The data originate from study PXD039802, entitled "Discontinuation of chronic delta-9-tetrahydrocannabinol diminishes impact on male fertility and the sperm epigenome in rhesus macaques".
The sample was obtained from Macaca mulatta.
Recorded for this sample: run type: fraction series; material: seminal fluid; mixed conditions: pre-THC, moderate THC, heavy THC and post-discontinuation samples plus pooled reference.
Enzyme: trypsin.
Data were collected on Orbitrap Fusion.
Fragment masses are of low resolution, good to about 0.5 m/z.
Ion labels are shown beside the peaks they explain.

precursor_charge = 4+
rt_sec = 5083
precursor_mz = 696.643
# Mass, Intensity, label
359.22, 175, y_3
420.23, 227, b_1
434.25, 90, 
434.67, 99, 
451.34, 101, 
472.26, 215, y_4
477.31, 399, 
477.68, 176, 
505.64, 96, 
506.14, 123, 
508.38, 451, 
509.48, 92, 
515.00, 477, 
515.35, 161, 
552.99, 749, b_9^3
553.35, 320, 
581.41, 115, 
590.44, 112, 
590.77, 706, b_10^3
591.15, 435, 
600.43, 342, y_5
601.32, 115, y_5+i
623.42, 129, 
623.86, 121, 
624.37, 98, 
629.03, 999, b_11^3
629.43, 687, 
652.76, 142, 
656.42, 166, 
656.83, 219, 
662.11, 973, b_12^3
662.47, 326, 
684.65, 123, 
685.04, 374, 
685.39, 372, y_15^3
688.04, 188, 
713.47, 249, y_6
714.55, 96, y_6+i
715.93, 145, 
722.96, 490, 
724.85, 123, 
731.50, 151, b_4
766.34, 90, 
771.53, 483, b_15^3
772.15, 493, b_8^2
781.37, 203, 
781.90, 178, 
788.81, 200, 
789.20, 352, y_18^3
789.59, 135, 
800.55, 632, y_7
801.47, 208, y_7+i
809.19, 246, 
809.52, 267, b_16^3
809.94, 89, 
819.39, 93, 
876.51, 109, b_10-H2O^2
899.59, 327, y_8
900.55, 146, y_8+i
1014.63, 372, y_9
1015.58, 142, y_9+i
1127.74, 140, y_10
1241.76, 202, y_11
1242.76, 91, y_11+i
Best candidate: (+304.21)-DVPDHK(+304.21)ELNLDVSLQLPSR (65%); alternatively (+304.21)-DVPDHK(+304.21)ELNLDVSIQLPSR (35%)
These differ only by I and L, which have the same mass.